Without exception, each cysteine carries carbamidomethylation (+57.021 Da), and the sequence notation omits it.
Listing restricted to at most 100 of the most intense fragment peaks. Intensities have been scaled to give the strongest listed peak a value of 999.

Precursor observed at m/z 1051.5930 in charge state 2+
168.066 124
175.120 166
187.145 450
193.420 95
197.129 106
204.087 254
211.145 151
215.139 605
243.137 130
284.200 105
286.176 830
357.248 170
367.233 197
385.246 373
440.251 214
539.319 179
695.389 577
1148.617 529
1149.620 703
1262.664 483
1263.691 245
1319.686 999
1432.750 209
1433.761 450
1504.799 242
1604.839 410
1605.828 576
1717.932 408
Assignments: 175.120 y1 +R | 695.389 y5 | 1148.617 y9 | 1262.664 y10 +N | 1319.686 y11 +G | 1432.750 y12 +I | 1604.839 y14 +TA | 1717.932 y15 +I | 215.139 b2 +TL | 286.176 b3 +A | 385.246 b4 +V | 197.129 b2-H2O | 367.233 b4-H2O | 187.145 a2 | 357.248 a4 | 211.145 PL internal | 284.200 LAV internal | 1149.620 y9+i
Leading candidate: TLAVITAIGNPLNEPLFYR
Posterior probability: 0.99
Modifications: none; Monoisotopic mass: 2101.1572 Da; Precursor error: +6.8 ppm; Intensity explained: 75%; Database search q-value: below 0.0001; Protein match: FAT atypical cadherin 1 (Fat1, A0A1L1SQU7); Position in protein: 2022-2040; Residues the ladder does not order: T1-L2, T6-A7, P11-E14, P15-Y18

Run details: Species: Mus musculus. The sample: strain: GAN-KP gastric cancer cells; material: extracellular vesicles from conditioned medium. The sample was digested using trypsin. The mass spectrometer was Q Exactive.